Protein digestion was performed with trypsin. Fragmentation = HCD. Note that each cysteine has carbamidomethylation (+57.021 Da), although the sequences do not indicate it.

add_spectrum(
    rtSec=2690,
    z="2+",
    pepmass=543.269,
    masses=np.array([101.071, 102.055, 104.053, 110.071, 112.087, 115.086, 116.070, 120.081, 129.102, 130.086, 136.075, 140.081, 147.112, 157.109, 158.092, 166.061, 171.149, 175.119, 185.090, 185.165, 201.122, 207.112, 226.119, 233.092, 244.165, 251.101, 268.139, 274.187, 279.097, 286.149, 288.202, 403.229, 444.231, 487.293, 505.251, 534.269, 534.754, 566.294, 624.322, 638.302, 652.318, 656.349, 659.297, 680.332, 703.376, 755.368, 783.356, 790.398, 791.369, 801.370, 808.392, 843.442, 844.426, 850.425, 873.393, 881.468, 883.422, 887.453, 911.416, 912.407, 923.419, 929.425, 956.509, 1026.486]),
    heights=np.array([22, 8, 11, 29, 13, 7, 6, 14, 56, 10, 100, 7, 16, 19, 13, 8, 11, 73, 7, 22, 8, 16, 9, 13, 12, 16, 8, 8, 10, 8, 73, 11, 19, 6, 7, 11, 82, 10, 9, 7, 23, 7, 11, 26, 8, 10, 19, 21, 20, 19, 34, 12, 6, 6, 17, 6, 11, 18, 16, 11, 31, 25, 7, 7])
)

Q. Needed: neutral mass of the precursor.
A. Mass (neutral) 1084.523 Da, computed as (m/z − 1.00728) × 2.

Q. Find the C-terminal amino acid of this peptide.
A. Arginine, R.

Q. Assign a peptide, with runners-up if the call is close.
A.
#1 RQYGFMQR (prob. 0.99)

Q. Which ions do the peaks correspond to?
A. 136.075 imm. Y; 534.754 p-NH3(2+); 175.119 y1; 929.425 y7; 652.318 b5; 101.071 imm. Q; 801.370 y6; 157.109 y1-H2O; 783.356 b6; 911.416 b7; 120.081 imm. F; 158.092 y1-NH3; 112.087 imm. R-NH3; 104.053 imm. M; 534.269 p-H2O(2+); 912.407 y7-NH3; 883.422 a7; 755.368 a6; 624.322 a5; 286.149 y2-NH3; 268.139 b2-NH3; 638.302 y5; 505.251 b4
Probably mixed in: YDQNYDIR, charge 2, m/z 543.75; its peaks: 279.097 b2; 288.202 y2; 403.229 y3; 566.294 y4; 680.332 y5; 808.392 y6; 923.419 y7